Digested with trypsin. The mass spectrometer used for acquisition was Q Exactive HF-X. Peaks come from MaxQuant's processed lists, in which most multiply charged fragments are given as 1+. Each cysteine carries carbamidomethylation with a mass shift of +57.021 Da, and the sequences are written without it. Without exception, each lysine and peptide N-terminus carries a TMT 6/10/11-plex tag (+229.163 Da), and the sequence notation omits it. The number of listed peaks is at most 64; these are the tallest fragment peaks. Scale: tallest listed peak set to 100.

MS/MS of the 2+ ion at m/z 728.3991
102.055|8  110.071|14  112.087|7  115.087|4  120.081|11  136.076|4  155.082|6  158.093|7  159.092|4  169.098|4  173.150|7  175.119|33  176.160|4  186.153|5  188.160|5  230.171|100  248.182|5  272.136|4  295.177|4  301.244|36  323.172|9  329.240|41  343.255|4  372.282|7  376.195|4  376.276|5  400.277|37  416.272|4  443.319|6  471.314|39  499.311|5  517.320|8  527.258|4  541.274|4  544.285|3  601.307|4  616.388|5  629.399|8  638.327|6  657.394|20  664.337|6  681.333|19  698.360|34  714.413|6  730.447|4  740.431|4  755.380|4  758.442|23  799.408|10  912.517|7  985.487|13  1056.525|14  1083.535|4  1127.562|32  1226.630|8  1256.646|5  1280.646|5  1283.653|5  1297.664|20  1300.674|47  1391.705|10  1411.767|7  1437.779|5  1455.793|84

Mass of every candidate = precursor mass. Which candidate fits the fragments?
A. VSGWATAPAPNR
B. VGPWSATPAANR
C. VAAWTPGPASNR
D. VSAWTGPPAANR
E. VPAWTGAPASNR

Option C. Count of matched b and y ions: 4 for A, 3 for B, 15 for C, 4 for D and 6 for E.

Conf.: confident
Annotated peaks: imm. R-NH3 112.087 | internal PG 155.082 | y1-NH3+ 158.093 | imm. W 159.092 | internal PA 169.098 | y1+ 175.119 | tag ion 230.171 | y2-NH3+ 272.136 | a1+ 301.244 | internal PGPA 323.172 | b1+ 329.240 | a2+ 372.282 | y3+ 376.195 | b2+ 400.277 | a3+ 443.319 | b3+ 471.314 | y5-NH3+ 527.258 | y5+ 544.285 | y6+ 601.307 | a4+ 629.399 | b4+ 657.394 | y7-NH3+ 681.333 | y7+ 698.360 | a5+ 730.447 | b5-H2O+ 740.431 | b5+ 758.442 | y8+ 799.408 | b7+ 912.517 | y9+ 985.487 | y10+ 1056.525 | y11+ 1127.562 | prec+ 1455.793